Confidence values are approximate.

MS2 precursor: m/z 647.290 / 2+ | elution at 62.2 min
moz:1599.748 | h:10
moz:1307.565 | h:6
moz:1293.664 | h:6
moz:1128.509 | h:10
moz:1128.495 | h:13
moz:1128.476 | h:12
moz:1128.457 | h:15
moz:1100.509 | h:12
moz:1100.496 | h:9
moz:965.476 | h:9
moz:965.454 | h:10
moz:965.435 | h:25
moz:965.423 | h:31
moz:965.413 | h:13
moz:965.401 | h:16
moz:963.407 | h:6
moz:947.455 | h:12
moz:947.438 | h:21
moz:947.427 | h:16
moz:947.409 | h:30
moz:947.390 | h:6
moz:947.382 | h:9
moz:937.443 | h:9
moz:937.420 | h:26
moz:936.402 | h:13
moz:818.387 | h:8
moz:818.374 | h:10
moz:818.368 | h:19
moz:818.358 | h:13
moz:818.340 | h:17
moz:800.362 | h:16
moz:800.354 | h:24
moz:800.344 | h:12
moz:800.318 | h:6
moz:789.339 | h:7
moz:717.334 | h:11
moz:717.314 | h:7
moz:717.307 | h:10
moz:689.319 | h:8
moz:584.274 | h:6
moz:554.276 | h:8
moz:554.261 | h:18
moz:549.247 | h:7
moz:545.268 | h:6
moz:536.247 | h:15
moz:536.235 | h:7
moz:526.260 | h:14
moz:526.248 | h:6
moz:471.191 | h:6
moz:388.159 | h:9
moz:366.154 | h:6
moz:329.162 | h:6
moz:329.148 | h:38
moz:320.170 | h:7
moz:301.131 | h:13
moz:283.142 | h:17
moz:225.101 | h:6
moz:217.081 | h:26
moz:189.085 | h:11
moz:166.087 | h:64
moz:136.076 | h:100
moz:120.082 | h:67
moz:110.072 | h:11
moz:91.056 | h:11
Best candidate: SELSHYTFYF (prob. 99%)
PTMs: none | Share of listed intensity explained: 53% | Bonds covered: 6 of 9 | Species: Homo sapiens | Measured neutral mass: 1292.565 Da | Order not shown by the fragments: S1-E2, L3-H5
Marked peaks: 110.07 = H immonium; 120.08 = F immonium; 136.08 = Y immonium; 166.09 = y1; 189.09 = a2; 217.08 = b2; 225.10 = int. SH; 301.13 = int. HY; 329.15 = y2; 388.16 = int. SHY; 526.26 = a5; 536.25 = b5-H2O; 549.25 = int. HYTF; 554.26 = b5; 689.32 = a6; 717.31 = b6; 800.35 = b7-H2O; 818.37 = b7; 937.44 = a8; 947.43 = b8-H2O; 965.44 = b8; 1100.50 = a9; 1128.50 = b9

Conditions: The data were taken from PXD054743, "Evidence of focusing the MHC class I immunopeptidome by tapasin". Sample origin: Homo sapiens. Was there a digestion step? No, the peptides were measured without protease treatment. The instrument was TripleTOF 5600.